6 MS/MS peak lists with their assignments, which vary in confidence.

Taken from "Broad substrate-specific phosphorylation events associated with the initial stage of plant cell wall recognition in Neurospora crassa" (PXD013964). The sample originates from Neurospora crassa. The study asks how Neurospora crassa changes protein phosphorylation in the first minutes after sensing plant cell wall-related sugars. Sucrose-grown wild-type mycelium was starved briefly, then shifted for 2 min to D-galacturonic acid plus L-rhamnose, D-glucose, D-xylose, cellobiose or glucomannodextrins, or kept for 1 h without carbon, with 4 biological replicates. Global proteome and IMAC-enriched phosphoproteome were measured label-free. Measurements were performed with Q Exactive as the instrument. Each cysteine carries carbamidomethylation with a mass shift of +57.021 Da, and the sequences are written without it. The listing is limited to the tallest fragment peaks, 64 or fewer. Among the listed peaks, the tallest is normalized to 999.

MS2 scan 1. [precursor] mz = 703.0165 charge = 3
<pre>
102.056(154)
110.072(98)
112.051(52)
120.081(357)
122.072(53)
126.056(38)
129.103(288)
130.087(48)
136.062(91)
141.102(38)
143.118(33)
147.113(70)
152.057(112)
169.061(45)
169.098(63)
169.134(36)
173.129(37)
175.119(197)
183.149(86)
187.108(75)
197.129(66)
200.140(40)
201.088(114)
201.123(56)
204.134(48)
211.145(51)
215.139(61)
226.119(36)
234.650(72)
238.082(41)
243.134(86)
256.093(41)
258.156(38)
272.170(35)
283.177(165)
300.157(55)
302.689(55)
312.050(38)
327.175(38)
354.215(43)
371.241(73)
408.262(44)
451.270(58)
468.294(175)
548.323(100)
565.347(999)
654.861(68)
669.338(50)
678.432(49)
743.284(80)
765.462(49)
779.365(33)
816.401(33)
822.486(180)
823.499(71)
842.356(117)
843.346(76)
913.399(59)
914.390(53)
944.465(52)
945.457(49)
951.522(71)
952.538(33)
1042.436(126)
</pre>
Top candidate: unknown
Observed mass: 2106.028 Da

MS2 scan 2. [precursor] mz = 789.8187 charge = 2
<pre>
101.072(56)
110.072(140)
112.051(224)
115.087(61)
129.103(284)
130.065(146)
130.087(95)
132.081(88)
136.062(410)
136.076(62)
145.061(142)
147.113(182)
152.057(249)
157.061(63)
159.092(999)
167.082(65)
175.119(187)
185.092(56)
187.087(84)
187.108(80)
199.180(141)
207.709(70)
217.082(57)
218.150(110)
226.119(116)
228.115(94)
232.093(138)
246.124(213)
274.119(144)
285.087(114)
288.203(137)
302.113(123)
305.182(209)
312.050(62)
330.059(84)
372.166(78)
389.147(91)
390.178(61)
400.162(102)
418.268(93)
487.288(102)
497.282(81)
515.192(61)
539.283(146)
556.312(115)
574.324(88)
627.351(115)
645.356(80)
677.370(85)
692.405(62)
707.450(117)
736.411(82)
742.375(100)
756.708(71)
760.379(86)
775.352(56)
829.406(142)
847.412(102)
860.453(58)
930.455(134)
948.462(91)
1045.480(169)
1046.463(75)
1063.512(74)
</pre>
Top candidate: SGSWDTSDASS[+79.9663]LSAK
ID confidence: more likely than not
Lower-ranked matches: SGSWDTSDAS[+79.9663]SLSAK [less likely]
Too few site-determining ions to place the modification firmly.
Observed mass: 1577.623 Da
Peak annotations (top candidate):
147.113 → y(1)
218.150 → y(2)
305.182 → y(3)
418.268 → y(4)
145.061 → b(2)
232.093 → b(3)
129.103 → y(1)-H2O
130.087 → y(1)-NH3
487.288 → y(5)-H3PO4
574.324 → y(6)-H3PO4
645.356 → y(7)-H3PO4
760.379 → y(8)-H3PO4
847.412 → y(9)-H3PO4
948.462 → y(10)-H3PO4
400.162 → b(4)-H2O
515.192 → b(5)-H2O
389.147 → int. SWD
159.092 → imm W

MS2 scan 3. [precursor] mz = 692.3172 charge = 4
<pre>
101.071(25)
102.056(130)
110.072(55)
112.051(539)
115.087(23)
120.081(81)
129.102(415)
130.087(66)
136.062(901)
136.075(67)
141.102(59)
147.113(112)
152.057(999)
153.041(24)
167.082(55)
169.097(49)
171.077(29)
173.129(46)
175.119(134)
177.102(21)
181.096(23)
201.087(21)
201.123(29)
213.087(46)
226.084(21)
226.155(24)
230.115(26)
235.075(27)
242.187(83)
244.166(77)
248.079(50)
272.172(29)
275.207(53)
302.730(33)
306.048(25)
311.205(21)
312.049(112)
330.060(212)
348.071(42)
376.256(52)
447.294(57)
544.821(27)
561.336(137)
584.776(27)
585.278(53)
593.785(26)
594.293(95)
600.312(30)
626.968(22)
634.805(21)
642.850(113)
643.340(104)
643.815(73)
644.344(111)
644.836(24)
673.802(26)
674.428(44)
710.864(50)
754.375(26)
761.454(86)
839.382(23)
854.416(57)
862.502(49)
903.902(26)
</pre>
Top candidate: unidentified
Observed mass: 2765.240 Da

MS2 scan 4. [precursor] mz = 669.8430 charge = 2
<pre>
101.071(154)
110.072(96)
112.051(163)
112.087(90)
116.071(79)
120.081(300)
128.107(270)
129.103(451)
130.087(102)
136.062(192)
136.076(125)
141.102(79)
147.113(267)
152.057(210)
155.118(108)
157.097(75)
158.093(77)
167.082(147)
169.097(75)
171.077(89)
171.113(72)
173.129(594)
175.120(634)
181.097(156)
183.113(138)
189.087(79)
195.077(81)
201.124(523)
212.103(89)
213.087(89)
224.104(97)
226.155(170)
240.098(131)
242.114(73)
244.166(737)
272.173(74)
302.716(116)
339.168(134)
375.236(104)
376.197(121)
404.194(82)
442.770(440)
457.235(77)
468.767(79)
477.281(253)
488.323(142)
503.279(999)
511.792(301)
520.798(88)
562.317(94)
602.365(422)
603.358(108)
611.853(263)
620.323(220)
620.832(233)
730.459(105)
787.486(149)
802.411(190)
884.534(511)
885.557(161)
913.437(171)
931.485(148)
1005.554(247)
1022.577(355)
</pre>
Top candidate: VTSS[+79.9663]PGKNLSIR
ID confidence: almost certain
Theoretical neutral mass: 1337.6704 Da
Backbone bonds with an ion: 8 of 11
Observed mass: 1337.671 Da
Peak annotations:
175.120 → y(1)
375.236 → y(3)
488.323 → y(4)
602.365 → y(5)
730.459 → y(6)
787.486 → y(7)
884.534 → y(8)
442.770 → y(8)++
201.124 → b(2)
158.093 → y(1)-NH3
477.281 → y(9)-H3PO4++
520.798 → y(10)-H3PO4++
183.113 → b(2)-H2O
173.129 → a(2)
112.087 → imm R-NH3

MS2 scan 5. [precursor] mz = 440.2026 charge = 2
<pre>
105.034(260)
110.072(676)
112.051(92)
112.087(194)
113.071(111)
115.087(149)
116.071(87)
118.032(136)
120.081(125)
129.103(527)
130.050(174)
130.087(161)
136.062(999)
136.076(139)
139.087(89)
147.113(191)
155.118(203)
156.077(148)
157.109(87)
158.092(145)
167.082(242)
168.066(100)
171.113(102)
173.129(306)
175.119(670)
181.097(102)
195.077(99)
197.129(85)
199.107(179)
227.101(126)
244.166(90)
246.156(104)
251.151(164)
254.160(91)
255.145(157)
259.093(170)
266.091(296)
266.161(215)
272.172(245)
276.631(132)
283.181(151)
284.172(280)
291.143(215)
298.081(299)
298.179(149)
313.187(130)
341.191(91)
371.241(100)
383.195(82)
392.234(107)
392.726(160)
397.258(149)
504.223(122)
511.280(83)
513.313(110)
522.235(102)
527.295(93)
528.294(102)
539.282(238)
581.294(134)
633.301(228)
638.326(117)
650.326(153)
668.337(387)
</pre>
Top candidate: ISS[+79.9663]DIHK
ID confidence: more likely than not
Lower-ranked matches: IS[+79.9663]SDIHK [less likely]
Too few site-determining ions to place the modification firmly.
Observed mass: 878.391 Da
Peak annotations (top candidate):
147.113 → y(1)
284.172 → y(2)
397.258 → y(3)
129.103 → y(1)-H2O
130.087 → y(1)-NH3
266.161 → y(2)-H2O
581.294 → y(5)-H3PO4
668.337 → y(6)-H3PO4
173.129 → a(2)
110.072 → imm H

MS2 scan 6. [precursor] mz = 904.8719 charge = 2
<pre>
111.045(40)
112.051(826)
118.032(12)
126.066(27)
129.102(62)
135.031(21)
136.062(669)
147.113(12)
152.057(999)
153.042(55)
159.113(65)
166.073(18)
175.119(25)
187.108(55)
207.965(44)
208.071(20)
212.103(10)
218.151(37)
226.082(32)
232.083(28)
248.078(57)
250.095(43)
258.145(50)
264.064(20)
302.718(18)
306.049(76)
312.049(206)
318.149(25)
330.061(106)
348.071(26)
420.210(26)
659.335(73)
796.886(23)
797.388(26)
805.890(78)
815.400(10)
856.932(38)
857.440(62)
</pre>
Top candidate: unidentified
Observed mass: 1807.729 Da